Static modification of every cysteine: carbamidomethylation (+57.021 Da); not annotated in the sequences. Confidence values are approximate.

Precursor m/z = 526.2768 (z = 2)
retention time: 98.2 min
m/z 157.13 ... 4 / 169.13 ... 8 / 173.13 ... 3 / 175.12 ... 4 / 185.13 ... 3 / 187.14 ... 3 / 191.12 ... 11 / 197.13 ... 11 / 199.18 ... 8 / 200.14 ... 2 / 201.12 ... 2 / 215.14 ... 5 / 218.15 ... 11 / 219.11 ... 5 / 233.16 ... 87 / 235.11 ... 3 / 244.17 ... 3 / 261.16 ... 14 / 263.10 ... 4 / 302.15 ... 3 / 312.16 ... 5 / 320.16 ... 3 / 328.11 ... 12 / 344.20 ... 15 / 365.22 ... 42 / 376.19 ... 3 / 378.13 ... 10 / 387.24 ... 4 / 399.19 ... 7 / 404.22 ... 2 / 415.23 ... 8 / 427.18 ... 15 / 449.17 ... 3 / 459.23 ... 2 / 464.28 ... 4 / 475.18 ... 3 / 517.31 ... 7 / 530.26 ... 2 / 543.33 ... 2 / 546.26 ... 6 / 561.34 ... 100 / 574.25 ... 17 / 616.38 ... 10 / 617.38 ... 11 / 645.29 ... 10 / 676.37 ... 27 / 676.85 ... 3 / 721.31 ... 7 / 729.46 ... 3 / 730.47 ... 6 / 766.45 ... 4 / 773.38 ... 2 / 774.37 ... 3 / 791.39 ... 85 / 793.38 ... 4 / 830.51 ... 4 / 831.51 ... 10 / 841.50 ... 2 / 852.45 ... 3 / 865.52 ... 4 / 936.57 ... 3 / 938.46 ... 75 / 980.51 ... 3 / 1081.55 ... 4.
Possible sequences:
- IFDDPVFAK, probability 0.99
Molecular formula: C51H74N10O14 | Monoisotopic mass: 1050.5386 Da | Matched intensity: 76% | Backbone bonds with an ion: 7 of 8 | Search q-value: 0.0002 | Species: Aquifex aeolicus | Residues the ladder does not order: A8-K9
Marked peaks: 169.13 -> internal-PV-CO, 191.12 -> internal-FA-CO, 197.13 -> internal-PV, 200.14 -> y2-H2O, 201.12 -> y2-NH3, 218.15 -> y2, 219.11 -> internal-FA, 233.16 -> a2, 235.11 -> internal-FD-CO, 261.16 -> b2, 263.10 -> internal-FD, 312.16 -> internal-DPV, 328.11 -> internal-DDP, 344.20 -> internal-PVF, 365.22 -> y3, 376.19 -> b3, 378.13 -> internal-FDD, 415.23 -> internal-PVFA, 427.18 -> internal-DDPV, 459.23 -> internal-DPVF, 464.28 -> y4, 475.18 -> internal-FDDP, 561.34 -> y5, 676.37 -> y6, 773.38 -> y7-H2O, 791.39 -> y7, 938.46 -> y8

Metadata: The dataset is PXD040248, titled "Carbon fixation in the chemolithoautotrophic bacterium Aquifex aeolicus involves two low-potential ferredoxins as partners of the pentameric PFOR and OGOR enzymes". Taxonomy: Aquifex aeolicus. Conditions of this sample: strain: VF5; material: cells; medium: SME mineral medium with thiosulfate under H2/CO2; time: late exponential phase; extract: total protein extract (5% SDS), S-Trap digestion. Digestion of the proteins employed trypsin. Instrument: Q Exactive (fragmentation by HCD).